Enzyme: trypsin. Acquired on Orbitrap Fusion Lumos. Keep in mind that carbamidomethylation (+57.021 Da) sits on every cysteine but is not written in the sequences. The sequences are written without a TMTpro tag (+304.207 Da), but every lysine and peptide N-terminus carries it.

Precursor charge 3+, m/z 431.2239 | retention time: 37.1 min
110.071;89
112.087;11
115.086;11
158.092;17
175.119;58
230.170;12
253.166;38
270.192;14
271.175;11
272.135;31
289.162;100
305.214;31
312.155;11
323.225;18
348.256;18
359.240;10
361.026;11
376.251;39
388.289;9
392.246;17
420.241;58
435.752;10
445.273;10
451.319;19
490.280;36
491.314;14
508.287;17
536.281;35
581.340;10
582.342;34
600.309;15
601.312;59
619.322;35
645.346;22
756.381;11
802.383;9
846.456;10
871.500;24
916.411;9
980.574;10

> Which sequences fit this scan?
ACHEMALR - almost certain

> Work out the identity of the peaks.
110.071,H immonium
601.312,y5-H2O
175.119,y1
376.251,b1
490.280,y4
619.322,y5
536.281,b2
305.214,cleaved tag
645.346,a3
348.256,a1
508.287,a2
158.092,y1-NH3
270.192,y2-H2O
271.175,y2-NH3
756.381,y6
112.087,R-NH3 immonium
359.240,y3
802.383,b4
916.411,y7

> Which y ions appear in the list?
y1, y3, y4, y5, y6 and y7.